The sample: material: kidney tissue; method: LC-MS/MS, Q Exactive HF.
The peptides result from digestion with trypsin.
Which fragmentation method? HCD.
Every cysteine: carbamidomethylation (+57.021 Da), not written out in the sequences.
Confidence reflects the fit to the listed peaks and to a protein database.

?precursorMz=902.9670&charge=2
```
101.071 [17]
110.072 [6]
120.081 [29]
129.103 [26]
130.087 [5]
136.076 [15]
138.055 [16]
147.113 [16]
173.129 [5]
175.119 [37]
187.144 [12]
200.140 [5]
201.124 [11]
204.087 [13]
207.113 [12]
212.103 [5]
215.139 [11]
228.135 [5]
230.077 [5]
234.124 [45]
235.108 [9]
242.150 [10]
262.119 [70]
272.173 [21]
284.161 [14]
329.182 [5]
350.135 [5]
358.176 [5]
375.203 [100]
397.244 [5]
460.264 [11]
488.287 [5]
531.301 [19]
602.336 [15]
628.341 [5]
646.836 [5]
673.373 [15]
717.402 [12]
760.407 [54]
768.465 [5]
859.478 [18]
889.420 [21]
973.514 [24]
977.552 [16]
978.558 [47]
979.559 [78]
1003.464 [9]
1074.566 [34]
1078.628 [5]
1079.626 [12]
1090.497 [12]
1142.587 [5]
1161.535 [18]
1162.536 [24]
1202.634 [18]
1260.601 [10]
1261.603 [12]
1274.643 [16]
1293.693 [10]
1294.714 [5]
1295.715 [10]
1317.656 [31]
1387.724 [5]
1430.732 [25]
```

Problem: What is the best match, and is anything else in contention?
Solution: NFILDQTNVSAAAQR(cit)R
Conf.: confident

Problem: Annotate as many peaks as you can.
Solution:
101.071: imm(Q)
120.081: imm(F)
175.119: y1
234.124: a2
262.119: b2
329.182: internal VSAA
358.176: b3-NH3
375.203: b3
460.264: y3
488.287: b4
531.301: y4
602.336: y5
673.373: y6
760.407: y7
859.478: y8
973.514: y9
1074.566: y10
1202.634: y11
1274.643: b12
1317.656: y12
1430.732: y13